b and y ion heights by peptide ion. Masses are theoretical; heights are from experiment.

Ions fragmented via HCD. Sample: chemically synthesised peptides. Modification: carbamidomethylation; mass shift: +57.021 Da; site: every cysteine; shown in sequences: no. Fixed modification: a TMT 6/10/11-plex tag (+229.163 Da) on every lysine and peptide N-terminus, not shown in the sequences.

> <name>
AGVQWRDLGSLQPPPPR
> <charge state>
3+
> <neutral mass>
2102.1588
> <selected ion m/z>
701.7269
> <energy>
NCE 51
# Peak m/z,RA,ion
175.119,68,y1
272.172,37,y2
301.207,42,b1
358.229,88,b2
369.224,49,y3
457.297,100,b3
464.272,12,b6^2+
466.277,58,y4
521.785,38,b7^2+
563.330,46,y5
578.327,6,b8^2+
585.356,93,b4
606.838,33,b9^2+
650.354,42,b10^2+
706.896,9,b11^2+
771.435,16,b5
1299.701,4,b10

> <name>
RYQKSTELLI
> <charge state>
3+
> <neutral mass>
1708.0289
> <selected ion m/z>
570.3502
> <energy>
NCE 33
# Peak m/z,RA,ion
132.102,23,y1
193.639,2,b1^2+
245.186,21,y2
275.171,2,b2^2+
386.271,2,b1
549.335,4,b2
561.345,4,b5^2+
611.869,2,b6^2+
662.390,12,y9^2+
676.390,83,b7^2+
677.393,15,b3
732.932,100,b8^2+
789.474,42,b9^2+

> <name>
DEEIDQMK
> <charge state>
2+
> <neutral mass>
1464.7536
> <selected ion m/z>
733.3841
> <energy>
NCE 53
# Peak m/z,RA,ion
345.197,100,b1
376.276,22,y1
474.240,64,b2
507.316,8,y2
603.282,46,b3
635.375,3,y3
716.366,6,b4
750.402,1,y4
831.393,17,b5
959.452,1,b6

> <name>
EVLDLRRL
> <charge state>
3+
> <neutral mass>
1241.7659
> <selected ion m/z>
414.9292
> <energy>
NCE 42
# Peak m/z,RA,ion
132.102,1,y1
222.656,100,y3^2+
279.198,64,y4^2+
288.203,13,y2
336.711,2,y5^2+
359.213,61,b1
442.787,2,y7^2+
444.304,2,y3
458.281,31,b2
571.365,7,b3
686.392,16,b4

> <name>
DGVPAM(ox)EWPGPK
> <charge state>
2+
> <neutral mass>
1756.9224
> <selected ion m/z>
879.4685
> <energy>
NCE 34
# Peak m/z,RA,ion
345.197,18,b1
376.276,7,y1
402.219,25,b2
501.287,70,b3
530.350,9,y3
598.340,2,b4
627.403,100,y4
629.329,3,y9^2+
669.377,9,b5
813.482,18,y5
816.412,3,b6
942.525,4,y6
945.455,10,b7
1131.534,7,b8
1160.597,1,y8
1257.650,12,y9
1413.740,2,y11

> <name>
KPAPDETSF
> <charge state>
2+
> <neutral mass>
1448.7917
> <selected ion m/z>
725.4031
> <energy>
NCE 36
# Peak m/z,RA,ion
166.086,11,y1
253.118,13,y2
354.166,1,y3
426.789,1,b4^2+
484.302,100,b5^2+
548.824,56,b6^2+
587.428,66,b1
599.348,32,b7^2+
642.864,13,b8^2+
684.481,3,b2
695.288,16,y6
755.518,16,b3
766.325,2,y7
863.378,16,y8
967.598,10,b5
1096.640,8,b6
1197.688,2,b7

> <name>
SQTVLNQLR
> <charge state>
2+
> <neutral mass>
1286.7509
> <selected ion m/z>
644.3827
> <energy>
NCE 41
# Peak m/z,RA,ion
175.119,90,y1
288.203,13,y2
317.202,28,b1
416.262,11,y3
445.261,32,b2
530.305,13,y4
546.308,88,b3
643.389,15,y5
645.377,100,b4
742.457,15,y6
758.461,50,b5
843.505,17,y7
872.504,40,b6
971.563,17,y8
1000.562,15,b7

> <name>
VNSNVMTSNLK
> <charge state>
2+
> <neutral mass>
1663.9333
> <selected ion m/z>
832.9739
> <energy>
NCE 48
# Peak m/z,RA,ion
329.239,82,b1
376.276,63,y1
443.282,58,b2
489.360,23,y2
530.314,40,b3
603.403,10,y3
644.357,100,b4
690.435,10,y4
743.425,33,b5
791.482,8,y5
874.465,10,b6
922.523,6,y6
975.513,4,b7
1176.588,2,b9

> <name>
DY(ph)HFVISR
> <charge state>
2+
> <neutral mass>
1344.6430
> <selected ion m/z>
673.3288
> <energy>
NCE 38
# Peak m/z,RA,ion
175.119,70,y1
262.151,47,y2
345.197,41,b1
375.235,40,y3
379.719,2,y6^2+
436.681,100,b4^2+
474.303,24,y4
486.215,44,b5^2+
501.234,5,y7^2+
542.757,13,b6^2+
586.273,3,b7^2+
588.227,14,b2
621.372,18,y5
725.286,57,b3
758.431,15,y6
872.354,40,b4
971.423,31,b5
1001.460,32,y7
1084.507,12,b6

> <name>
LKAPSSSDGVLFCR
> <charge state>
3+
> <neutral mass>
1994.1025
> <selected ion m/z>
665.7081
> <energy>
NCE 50
# Peak m/z,RA,ion
175.119,90,y1
335.150,22,y2
343.254,80,b1
350.760,39,b2^2+
386.278,36,b3^2+
478.321,15,b5^2+
482.218,19,y3
521.837,13,b6^2+
565.353,10,b7^2+
595.302,16,y4
622.866,60,b8^2+
651.377,29,b9^2+
694.370,4,y5
700.512,21,b2
751.392,100,y6
771.549,13,b3
866.419,3,y7
953.451,6,y8
1040.483,3,y9
1127.515,6,y10
1224.568,8,y11
1244.725,7,b8
1295.605,4,y12
1301.747,3,b9

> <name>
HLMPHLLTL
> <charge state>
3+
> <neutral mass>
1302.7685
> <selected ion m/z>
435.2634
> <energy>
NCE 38
# Peak m/z,RA,ion
132.102,17,y1
184.118,3,b1^2+
233.150,13,y2
240.660,4,b2^2+
306.180,14,b3^2+
354.707,9,b4^2+
367.229,42,b1
423.236,58,b5^2+
479.778,5,b6^2+
480.313,43,b2
611.354,100,b3
708.406,4,b4
845.465,4,b5

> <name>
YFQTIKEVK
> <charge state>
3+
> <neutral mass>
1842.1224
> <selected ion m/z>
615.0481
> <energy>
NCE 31
# Peak m/z,RA,ion
376.276,37,y1
393.234,51,b1
475.344,32,y2
481.326,34,y4^2+
537.868,22,y5^2+
540.302,20,b2
588.392,34,y6^2+
604.387,27,y3
620.379,37,b6^2+
652.421,39,y7^2+
668.361,19,b3
684.900,56,b7^2+
725.955,100,y8^2+
734.434,32,b8^2+
769.408,18,b4
961.645,17,y4